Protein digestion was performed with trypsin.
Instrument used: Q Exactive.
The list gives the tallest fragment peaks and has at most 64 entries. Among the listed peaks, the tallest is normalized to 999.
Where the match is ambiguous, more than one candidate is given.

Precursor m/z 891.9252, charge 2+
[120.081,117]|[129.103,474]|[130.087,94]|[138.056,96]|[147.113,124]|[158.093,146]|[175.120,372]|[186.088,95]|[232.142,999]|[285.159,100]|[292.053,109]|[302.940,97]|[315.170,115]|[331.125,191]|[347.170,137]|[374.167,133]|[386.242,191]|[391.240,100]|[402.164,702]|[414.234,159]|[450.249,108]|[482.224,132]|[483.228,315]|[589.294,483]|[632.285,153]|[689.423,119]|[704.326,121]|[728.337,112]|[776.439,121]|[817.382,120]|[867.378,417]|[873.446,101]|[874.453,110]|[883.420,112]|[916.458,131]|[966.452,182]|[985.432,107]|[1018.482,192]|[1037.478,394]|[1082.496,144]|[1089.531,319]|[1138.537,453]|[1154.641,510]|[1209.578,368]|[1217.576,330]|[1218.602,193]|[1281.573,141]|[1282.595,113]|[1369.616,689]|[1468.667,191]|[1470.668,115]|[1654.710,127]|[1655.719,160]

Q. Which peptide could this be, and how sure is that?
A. KGEVC(cam)ATAVYDLEDGR (prob. 99%)

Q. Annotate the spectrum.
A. 232.142 = y2, 1369.616 = y12, 589.294 = y5, 1138.537 = y10, 867.378 = y7, 1037.478 = y9, 175.120 = y1, 1209.578 = y11, 386.242 = a4, 1468.667 = y13, 966.452 = y8, 1655.719 = y15 iso1, 414.234 = b4, 158.093 = y1-NH3, 347.170 = y3, 916.458 = b9, 1654.710 = y15, 704.326 = y6, 817.382 = b8, 315.170 = b3, 883.420 = prec-NH3^2+, 728.337 = b7-H2O

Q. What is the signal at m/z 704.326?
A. m/z 704.326: y6, the last 6 residues (DLEDGR), charge 1+.